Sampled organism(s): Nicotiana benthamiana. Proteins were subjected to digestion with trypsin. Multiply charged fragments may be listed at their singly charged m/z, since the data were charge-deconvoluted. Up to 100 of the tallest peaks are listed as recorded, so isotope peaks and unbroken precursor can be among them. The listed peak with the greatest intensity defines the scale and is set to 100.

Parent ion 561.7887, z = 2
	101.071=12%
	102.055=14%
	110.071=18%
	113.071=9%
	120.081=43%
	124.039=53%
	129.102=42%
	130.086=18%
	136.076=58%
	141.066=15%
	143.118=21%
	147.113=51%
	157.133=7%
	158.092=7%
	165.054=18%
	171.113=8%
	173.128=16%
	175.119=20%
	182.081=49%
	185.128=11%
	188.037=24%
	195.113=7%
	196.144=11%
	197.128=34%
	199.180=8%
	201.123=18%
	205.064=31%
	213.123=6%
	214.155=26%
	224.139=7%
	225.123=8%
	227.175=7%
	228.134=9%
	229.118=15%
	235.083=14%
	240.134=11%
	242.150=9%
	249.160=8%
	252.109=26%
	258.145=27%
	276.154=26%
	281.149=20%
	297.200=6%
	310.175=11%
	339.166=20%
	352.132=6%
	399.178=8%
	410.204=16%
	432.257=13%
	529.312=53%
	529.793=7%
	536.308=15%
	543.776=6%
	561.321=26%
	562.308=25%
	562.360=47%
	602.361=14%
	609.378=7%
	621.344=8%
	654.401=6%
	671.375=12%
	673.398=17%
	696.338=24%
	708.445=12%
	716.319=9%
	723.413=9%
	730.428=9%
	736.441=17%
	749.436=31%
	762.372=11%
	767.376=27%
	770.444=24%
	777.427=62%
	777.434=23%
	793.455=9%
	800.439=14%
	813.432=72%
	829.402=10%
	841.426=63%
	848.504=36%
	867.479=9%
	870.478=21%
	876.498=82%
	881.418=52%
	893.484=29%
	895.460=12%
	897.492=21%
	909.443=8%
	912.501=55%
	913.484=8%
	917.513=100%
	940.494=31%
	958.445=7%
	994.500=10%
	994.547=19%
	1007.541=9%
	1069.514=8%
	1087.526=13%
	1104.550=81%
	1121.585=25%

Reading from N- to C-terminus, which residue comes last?
The residue is lysine (K).

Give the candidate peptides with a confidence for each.
QLNAC[Carbamidomethyl]FLEK, strong, 90%

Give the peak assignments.
101.071 [a1] | 102.055 [immonium E] | 120.081 [immonium F] | 129.102 [y1-H2O] | 130.086 [y1-NH3] | 147.113 [y1] | 214.155 [a2] | 224.139 [b2-H2O] | 225.123 [b2-NH3] | 242.150 [b2] | 258.145 [y2-H2O] | 276.154 [y2] | 339.166 [b3-NH3] | 410.204 [b4-NH3] | 536.308 [y4] | 696.338 [y5] | 716.319 [b6-H2O] | 767.376 [y6] | 829.402 [b7-H2O] | 881.418 [y7] | 958.445 [b8-H2O] | 994.500 [y8]

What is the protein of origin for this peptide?
Ran-binding protein 10 (LOC104220086, A0A1U7VMP8, Nicotiana sylvestris), residues 450 to 458; the same sequence is also encoded elsewhere (other genes: 2).

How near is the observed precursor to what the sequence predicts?
Theoretical m/z = 561.7842, thus error = +7.9 ppm.

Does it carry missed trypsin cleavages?
Zero.